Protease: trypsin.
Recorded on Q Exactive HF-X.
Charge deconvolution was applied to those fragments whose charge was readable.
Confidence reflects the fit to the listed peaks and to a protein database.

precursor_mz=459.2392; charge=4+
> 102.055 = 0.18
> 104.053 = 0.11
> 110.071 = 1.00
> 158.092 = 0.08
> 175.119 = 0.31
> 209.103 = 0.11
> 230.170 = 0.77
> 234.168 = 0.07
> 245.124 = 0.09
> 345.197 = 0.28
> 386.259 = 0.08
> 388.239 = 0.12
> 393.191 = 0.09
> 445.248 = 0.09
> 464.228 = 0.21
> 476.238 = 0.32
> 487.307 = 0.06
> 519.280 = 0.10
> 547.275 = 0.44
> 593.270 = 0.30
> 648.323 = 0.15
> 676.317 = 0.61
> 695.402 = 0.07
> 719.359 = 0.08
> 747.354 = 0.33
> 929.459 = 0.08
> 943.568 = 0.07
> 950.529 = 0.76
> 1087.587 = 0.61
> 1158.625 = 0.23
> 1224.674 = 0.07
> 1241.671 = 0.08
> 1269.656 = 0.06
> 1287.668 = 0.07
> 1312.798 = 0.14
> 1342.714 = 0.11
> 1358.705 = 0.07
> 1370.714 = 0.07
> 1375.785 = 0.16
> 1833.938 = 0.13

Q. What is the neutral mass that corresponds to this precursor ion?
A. 1832.928 Da, which is the difference m/z − 1.00728 multiplied by 4.

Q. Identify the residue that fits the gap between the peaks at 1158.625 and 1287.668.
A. For a gap of 129.043, the match is glutamate (E), with residue mass 129.043.

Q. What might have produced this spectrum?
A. [TMT6plex]-DMAEAHK[TMT6plex]EAMSR (confidence 99%)

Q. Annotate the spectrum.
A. 102.055: imm E; 104.053: imm M; 110.071: imm H; 158.092: y1-NH3; 175.119: y1; 209.103: AH internal; 230.170: intact tag; 245.124: y2-NH3; 345.197: b1; 393.191: y3; 464.228: y4; 476.238: b2; 487.307: K[TMT6plex]E internal; 519.280: a3; 547.275: b3; 593.270: y5; 648.323: a4; 676.317: b4; 695.402: EAHK[TMT6plex] internal; 719.359: a5; 747.354: b5; 950.529: y6; 1087.587: y7; 1158.625: y8; 1241.671: b7; 1269.656: y9-H2O; 1287.668: y9; 1342.714: a8; 1358.705: y10; 1370.714: b8; 1833.938: p

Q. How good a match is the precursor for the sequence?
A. Theoretical m/z 459.2392; mass error -0.1 ppm.

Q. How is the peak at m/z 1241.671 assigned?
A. The peak at m/z 1241.671 comes from b7, that is, the first 7 residues (DMAEAHK), charge 1+.

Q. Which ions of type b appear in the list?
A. b1, b2, b3, b4, b5, b7 and b8.

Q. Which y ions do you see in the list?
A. y1, y3, y4, y5, y6, y7, y8, y9 and y10.